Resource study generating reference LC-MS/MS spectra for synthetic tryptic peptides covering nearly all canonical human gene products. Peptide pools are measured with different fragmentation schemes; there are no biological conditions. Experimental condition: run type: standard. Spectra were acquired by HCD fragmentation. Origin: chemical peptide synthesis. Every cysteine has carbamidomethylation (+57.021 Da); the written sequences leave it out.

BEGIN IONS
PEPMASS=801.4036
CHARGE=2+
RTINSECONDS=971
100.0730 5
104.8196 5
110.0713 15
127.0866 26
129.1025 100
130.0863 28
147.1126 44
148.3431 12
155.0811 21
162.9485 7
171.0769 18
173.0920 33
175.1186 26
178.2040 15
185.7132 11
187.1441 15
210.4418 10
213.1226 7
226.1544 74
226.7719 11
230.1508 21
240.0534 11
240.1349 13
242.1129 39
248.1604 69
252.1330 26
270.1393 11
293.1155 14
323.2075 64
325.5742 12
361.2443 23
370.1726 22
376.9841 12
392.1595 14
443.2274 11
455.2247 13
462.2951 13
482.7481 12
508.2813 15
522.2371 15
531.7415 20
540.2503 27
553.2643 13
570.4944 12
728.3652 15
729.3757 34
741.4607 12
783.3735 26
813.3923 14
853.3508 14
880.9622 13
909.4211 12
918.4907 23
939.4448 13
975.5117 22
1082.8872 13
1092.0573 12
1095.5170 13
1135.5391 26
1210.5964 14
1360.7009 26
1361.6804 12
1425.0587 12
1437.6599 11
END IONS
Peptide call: SGPPKCGPGTNSTLTK (0.99)
Modified residues: only the fixed ones; Theoretical neutral mass: 1600.7879 Da; Mass error: +3.0 ppm; Matched intensity: 46%; Cleavages seen: 10 of 15
Explained peaks: y1 147.1126, y2 248.1604, y3 361.2443, y4 462.2951, y9 918.4907, y10 975.5117, y11 1135.5391, y13 1360.7009, y14++ 729.3757, b3 242.1129, b10 939.4448, y1-H2O 129.1025, y1-NH3 130.0863, y2-H2O 230.1508, b15-H2O 1437.6599, int. GPP 252.1330, int. PPK 323.2075, int. PGTN 370.1726